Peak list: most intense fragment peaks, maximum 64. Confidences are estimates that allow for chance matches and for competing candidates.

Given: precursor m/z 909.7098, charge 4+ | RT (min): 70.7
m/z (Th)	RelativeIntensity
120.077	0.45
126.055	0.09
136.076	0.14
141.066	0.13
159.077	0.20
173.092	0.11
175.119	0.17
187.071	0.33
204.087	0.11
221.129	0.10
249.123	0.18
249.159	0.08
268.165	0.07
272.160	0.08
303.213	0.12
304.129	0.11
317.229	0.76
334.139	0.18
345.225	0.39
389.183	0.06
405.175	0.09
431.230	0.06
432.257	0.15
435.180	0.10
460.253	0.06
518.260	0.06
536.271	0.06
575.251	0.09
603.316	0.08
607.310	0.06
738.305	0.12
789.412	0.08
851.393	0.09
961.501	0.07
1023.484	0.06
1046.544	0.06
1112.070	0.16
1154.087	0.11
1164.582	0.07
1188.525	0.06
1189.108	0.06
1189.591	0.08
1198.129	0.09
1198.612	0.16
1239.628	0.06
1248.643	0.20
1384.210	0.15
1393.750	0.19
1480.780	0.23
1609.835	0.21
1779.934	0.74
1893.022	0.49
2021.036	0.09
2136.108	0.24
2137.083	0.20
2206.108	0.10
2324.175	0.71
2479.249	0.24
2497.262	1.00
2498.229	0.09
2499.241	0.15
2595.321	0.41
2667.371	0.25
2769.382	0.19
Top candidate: GEFTGTYITAVTATSNEIKESPLH(cam)GTQNTINKR
Match confidence: 20%
Runners-up: GEFTGTYITAVTATSNEIK(cam)ESPLHGTQNTINKR (prob. 10%); something else (prob. 70%)
These differ only in where the modification sits.
Precursor neutral mass: 3634.810 Da
Peak labels for the leading candidate:
  136.076 imm(Y)
  159.077 a2
  173.092 TA internal
  175.119 y1
  187.071 b2
  221.129 FT-CO internal
  249.123 FT internal
  272.160 TAV internal
  303.213 y2
  334.139 b3
  435.180 b4
  575.251 b6-H2O
  738.305 b7-H2O
  851.393 b8-H2O
  1023.484 b10-H2O
  1112.070 y19²⁺
  1154.087 y20-NH3²⁺
  1189.108 y21-H2O²⁺
  1189.591 y21-NH3²⁺
  1198.129 y21²⁺
  1239.628 y22-H2O²⁺
  1248.643 y22²⁺
  1384.210 y25²⁺
  1779.934 y15
  1893.022 y16
  2136.108 y18
  2206.108 y19-NH3
  2324.175 y20
  2479.249 y22-NH3
  2595.321 y23

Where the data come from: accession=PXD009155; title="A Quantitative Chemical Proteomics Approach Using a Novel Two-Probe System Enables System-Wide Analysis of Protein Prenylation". The study covers Homo sapiens and Mus musculus. The peptides come from proteins digested with trypsin. Run on Q Exactive.